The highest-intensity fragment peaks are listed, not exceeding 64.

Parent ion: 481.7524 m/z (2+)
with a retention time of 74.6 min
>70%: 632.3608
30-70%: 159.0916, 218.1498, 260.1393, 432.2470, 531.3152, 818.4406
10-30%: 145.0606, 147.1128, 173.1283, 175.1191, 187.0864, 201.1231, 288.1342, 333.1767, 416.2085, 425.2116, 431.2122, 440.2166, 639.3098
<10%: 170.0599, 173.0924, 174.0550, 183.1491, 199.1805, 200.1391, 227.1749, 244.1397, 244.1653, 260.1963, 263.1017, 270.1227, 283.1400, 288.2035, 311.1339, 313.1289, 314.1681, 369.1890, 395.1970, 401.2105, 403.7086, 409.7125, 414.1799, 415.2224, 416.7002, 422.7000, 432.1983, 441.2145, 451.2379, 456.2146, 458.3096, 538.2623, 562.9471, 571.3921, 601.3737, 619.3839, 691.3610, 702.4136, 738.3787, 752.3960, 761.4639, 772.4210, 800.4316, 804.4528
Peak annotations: b1 145.0606, y1 147.1128, imm(W) 159.0916, y2-18 200.1391, y2-17 201.1231, y2 218.1498, internal WT-28 260.1393, internal WT-18 270.1227, internal WT 288.1342, b2-18 313.1289, internal VVD 314.1681, y3 333.1767, y7-17(2+) 401.2105, b3-18 414.1799, y4-17 415.2224, y4 432.2470, y5 531.3152, y6 632.3608, y7-18 800.4316, y7 818.4406
First choice: (+43.01)-TWTVVDAK
How sure: 99%
PTMs: carbamylation on the N-terminus | Monoisotopic mass: 961.4869 Da | Share of listed intensity explained: 57% | From protein: X-ray repair cross-complementing protein 5 (XRCC5, P13010) | Order not fixed by the main ion series: none

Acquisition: The sample originates from Homo sapiens. Digestion protease: trypsin. The fragmentation method was HCD.